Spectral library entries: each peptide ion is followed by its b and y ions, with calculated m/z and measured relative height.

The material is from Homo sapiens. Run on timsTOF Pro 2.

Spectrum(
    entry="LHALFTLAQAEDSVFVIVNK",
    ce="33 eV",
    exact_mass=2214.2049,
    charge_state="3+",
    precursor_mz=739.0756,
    msms=[(360.226, 45, "y6^2+"), (398.739, 48, "b7^2+"), (473.308, 58, "y4"), (533.806, 58, "b10^2+"), (572.377, 22, "y5"), (582.340, 44, "b5"), (598.327, 31, "b11^2+"), (655.841, 66, "b12^2+"), (683.388, 30, "b6"), (699.357, 100, "b13^2+"), (710.378, 39, "y13^2+"), (719.445, 50, "y6"), (796.472, 52, "b7"), (818.513, 6, "y7"), (822.425, 36, "b15^2+"), (867.509, 18, "b8"), (871.959, 44, "b16^2+"), (905.545, 33, "y8"), (995.567, 27, "b9"), (1020.572, 62, "y9"), (1066.604, 19, "b10"), (1149.615, 22, "y10"), (1220.652, 84, "y11"), (1348.711, 33, "y12"), (1419.748, 13, "y13")]
)

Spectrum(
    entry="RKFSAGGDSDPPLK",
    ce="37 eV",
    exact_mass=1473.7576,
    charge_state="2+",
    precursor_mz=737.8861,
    msms=[(260.197, 9, "y2"), (357.250, 10, "y3"), (454.302, 100, "y4"), (519.304, 13, "b4"), (590.341, 8, "b5"), (647.362, 8, "b6"), (656.361, 9, "y6"), (704.384, 6, "b7"), (771.388, 2, "y7"), (819.411, 11, "b8"), (828.410, 3, "y8"), (885.431, 3, "y9"), (906.443, 3, "b9"), (956.468, 10, "y10"), (1021.470, 67, "b10"), (1043.500, 4, "y11"), (1118.522, 9, "b11"), (1190.569, 8, "y12"), (1318.664, 6, "y13"), (1328.659, 7, "b13")]
)

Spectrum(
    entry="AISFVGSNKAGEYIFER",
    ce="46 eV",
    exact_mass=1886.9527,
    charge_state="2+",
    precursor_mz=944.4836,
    msms=[(272.160, 60, "b3"), (419.229, 45, "b4"), (451.230, 100, "y3"), (518.297, 68, "b5"), (564.314, 37, "y4"), (575.319, 54, "b6"), (662.351, 20, "b7"), (727.377, 76, "y5"), (776.394, 43, "b8"), (856.420, 50, "y6"), (904.489, 14, "b9"), (913.441, 36, "y7"), (984.479, 55, "y8"), (1112.573, 28, "y9"), (1161.590, 11, "b12"), (1226.616, 21, "y10"), (1313.648, 6, "y11"), (1370.670, 46, "y12"), (1469.738, 41, "y13")]
)

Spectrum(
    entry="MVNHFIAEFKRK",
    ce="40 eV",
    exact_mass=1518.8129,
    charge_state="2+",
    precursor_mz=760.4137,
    msms=[(431.309, 41, "y3"), (482.218, 66, "b4"), (578.377, 100, "y4"), (629.286, 21, "b5"), (707.420, 28, "y5"), (742.370, 26, "b6"), (778.457, 54, "y6"), (813.408, 32, "b7"), (891.541, 41, "y7"), (942.450, 8, "b8"), (1038.609, 24, "y8"), (1089.519, 24, "b9"), (1175.668, 24, "y9"), (1289.711, 19, "y10")]
)

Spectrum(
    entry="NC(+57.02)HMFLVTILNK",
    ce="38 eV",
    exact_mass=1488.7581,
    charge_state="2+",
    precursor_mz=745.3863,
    msms=[(261.156, 87, "y2"), (374.240, 75, "y3"), (690.249, 89, "b5"), (800.524, 73, "y7"), (803.333, 67, "b6"), (902.401, 53, "b7"), (947.592, 45, "y8"), (1003.449, 57, "b8"), (1078.633, 100, "y9"), (1116.533, 11, "b9"), (1215.692, 47, "y10")]
)

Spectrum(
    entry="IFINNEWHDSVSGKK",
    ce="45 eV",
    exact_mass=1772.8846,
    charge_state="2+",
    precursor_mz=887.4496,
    msms=[(261.160, 67, "b2"), (374.244, 34, "b3"), (518.330, 77, "y5"), (602.330, 48, "b5"), (605.362, 74, "y6"), (720.389, 92, "y7"), (731.372, 77, "b6"), (857.448, 73, "y8"), (917.452, 50, "b7"), (1043.527, 84, "y9"), (1054.510, 10, "b8"), (1169.537, 33, "b9"), (1172.569, 71, "y10"), (1286.612, 100, "y11"), (1400.655, 82, "y12"), (1442.670, 73, "b12"), (1513.739, 38, "y13")]
)

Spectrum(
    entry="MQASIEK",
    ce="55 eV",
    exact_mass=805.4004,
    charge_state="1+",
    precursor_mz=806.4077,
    msms=[(260.106, 34, "b2"), (276.155, 51, "y2"), (331.143, 60, "b3"), (389.239, 26, "y3"), (418.175, 31, "b4"), (476.271, 23, "y4"), (547.309, 100, "y5")]
)

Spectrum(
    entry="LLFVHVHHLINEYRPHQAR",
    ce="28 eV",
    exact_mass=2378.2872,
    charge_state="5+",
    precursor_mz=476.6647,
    msms=[(246.156, 64, "y2"), (374.244, 5, "b3"), (464.249, 57, "y7^2+"), (585.792, 44, "y9^2+"), (608.326, 90, "y5"), (642.334, 60, "y10^2+"), (698.876, 56, "y11^2+"), (767.405, 49, "y12^2+"), (835.935, 100, "y13^2+"), (846.498, 24, "b7"), (885.469, 44, "y14^2+"), (927.491, 26, "y7"), (983.557, 44, "b8")]
)

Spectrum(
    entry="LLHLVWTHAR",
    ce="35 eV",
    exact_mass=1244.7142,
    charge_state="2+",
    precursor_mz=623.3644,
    msms=[(364.234, 22, "b3"), (383.215, 12, "y3"), (477.318, 33, "b4"), (484.263, 47, "y4"), (576.387, 22, "b5"), (670.342, 78, "y5"), (762.466, 35, "b6"), (769.410, 100, "y6"), (882.494, 72, "y7"), (1019.553, 38, "y8")]
)

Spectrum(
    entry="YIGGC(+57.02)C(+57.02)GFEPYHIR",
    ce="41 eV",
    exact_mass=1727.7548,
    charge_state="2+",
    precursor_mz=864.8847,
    msms=[(391.198, 32, "b4"), (425.262, 13, "y3"), (551.228, 53, "b5"), (588.325, 56, "y4"), (685.378, 100, "y5"), (711.259, 32, "b6"), (814.421, 75, "y6"), (915.349, 42, "b8"), (961.489, 19, "y7"), (1018.510, 53, "y8"), (1044.391, 45, "b9"), (1141.444, 37, "b10"), (1178.541, 32, "y9"), (1395.593, 82, "y11"), (1452.615, 40, "y12")]
)

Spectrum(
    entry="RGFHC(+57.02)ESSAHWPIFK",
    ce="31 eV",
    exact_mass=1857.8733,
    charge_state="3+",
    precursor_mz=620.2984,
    msms=[(329.648, 100, "b5^2+"), (498.257, 83, "b4"), (504.318, 70, "y4"), (585.249, 88, "b10^2+"), (678.289, 84, "b11^2+"), (681.319, 71, "y11^2+"), (690.397, 50, "y5"), (726.815, 59, "b12^2+"), (783.357, 32, "b13^2+"), (827.456, 37, "y6"), (851.893, 69, "y14^2+"), (856.891, 74, "b14^2+"), (961.394, 54, "b8"), (985.525, 80, "y8"), (1032.432, 47, "b9"), (1072.557, 48, "y9")]
)